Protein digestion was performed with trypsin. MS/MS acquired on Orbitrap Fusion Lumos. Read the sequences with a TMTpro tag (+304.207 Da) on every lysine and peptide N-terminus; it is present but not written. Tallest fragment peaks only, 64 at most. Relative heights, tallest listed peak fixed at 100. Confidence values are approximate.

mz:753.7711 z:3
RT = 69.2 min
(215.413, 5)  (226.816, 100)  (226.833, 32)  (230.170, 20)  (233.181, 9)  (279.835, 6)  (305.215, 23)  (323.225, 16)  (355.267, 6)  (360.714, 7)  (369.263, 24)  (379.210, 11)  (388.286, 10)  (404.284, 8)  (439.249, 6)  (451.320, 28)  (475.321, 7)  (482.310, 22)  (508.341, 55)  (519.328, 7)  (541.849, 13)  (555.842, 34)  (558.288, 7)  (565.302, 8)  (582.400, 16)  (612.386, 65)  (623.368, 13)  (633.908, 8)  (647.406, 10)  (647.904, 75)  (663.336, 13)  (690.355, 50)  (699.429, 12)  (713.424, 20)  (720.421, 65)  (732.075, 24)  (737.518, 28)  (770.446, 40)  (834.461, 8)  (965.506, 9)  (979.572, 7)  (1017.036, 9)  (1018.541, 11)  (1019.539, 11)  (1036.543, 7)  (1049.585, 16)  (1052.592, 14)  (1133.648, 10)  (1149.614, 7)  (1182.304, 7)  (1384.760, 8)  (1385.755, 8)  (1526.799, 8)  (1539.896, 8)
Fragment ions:
305.215	intact tag
360.714	y4++
369.263	b1++
451.320	y1
482.310	b3++
508.341	y2
555.842	b4++
558.288	internal PEFLA
612.386	b5++
623.368	y3
647.904	b6++
713.424	b7++
720.421	y4
737.518	b1
770.446	b8++
834.461	y5
965.506	y6
1036.543	y7
1539.896	b8
Hits:
1. KPEFLAMNPN[+0.9840]GK 99%
Formula: C84[13C]21H170N18[15N]6O27S
Mass error: +0.0 ppm
Bond coverage: 10 of 11
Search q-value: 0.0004
From protein: Glutathione S-transferase family protein (Bd2066, Q6MLE5)
Position in protein: 76-87
Species: Bdellovibrio bacteriovorus
Measured neutral mass: 2258.291 Da
Order taken from the database: P2-E3